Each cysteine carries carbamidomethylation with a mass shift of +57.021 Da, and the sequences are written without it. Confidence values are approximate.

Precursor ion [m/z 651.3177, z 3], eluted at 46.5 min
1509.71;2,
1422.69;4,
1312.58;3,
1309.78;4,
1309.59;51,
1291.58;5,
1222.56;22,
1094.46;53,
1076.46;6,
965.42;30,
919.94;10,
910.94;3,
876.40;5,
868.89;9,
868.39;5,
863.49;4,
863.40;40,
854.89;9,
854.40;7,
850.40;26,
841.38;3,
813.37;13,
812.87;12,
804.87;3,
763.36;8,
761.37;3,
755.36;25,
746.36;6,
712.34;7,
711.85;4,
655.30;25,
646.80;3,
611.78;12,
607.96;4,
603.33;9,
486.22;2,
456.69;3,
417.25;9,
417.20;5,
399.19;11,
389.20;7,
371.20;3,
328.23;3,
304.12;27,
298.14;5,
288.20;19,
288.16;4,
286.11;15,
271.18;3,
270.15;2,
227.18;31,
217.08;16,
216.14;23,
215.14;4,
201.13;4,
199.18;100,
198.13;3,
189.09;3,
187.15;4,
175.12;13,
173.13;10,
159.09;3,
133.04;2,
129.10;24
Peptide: LLTDSISKEDSCWELR, near certain, 99%
Modified residues: only the fixed ones; Neutral mass: 1950.931 Da; Termini: one end was not made by the enzyme
Ions assigned:
m/z 133.04: immonium C(cam)
m/z 159.09: immonium W
m/z 173.13: internal SI-28
m/z 175.12: y1
m/z 187.15: internal LT-28
m/z 189.09: internal TD-28
m/z 198.13: internal SK-18
m/z 199.18: a2
m/z 201.13: internal SI
m/z 215.14: internal LT
m/z 216.14: internal SK
m/z 217.08: internal TD
m/z 227.18: b2
m/z 270.15: internal SIS-18
m/z 271.18: y2-17
m/z 286.11: internal TDS-18
m/z 288.16: internal SIS
m/z 288.20: y2
m/z 304.12: internal TDS
m/z 328.23: b3
m/z 417.20: internal LTDS
m/z 417.25: y3
m/z 603.33: y4
m/z 611.78: y9(2+)
m/z 655.30: y10(2+)
m/z 711.85: y11(2+)
m/z 746.36: y12-18(2+)
m/z 755.36: y12(2+)
m/z 763.36: y5
m/z 812.87: y13(2+)
m/z 813.37: y13(2+) iso1
m/z 850.40: y6
m/z 854.40: y14-18(2+)
m/z 854.89: y14-17(2+)
m/z 863.40: y14(2+)
m/z 910.94: y15-18(2+)
m/z 919.94: y15(2+)
m/z 965.42: y7
m/z 1076.46: y8-18
m/z 1094.46: y8
m/z 1222.56: y9
m/z 1291.58: y10-18
m/z 1309.59: y10
m/z 1422.69: y11
m/z 1509.71: y12

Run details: Digestion of the proteins employed trypsin. Spectra from Orbitrap Exploris 480, fragmentation method HCD.